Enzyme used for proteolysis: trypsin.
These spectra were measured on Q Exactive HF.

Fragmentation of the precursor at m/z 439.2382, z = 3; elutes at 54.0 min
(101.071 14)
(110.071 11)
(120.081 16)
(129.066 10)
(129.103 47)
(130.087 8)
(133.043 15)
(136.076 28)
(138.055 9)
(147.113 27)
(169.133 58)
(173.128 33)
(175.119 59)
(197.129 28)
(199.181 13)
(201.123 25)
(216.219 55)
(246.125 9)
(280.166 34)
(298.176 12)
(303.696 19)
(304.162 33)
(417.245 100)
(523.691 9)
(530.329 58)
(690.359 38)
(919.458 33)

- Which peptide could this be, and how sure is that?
  - LSPVTQC[+57.0215]LIER, probability 99%

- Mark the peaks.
  y3 = 417.245, y1 = 175.119, internal PV-CO = 169.133, y4 = 530.329, y5 = 690.359, b3-H2O = 280.166, y7 = 919.458, a2 = 173.128, y2 = 304.162, internal PV = 197.129, b2 = 201.123, Imm-C(cam) = 133.043, Imm-Q = 101.071, b3 = 298.176

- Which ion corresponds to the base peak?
  Identity of m/z 417.245: y3 - the last 3 residues (IER), charge 1+.

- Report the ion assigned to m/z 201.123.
  Identity of m/z 201.123: b2 - the first 2 residues (LS), charge 1+.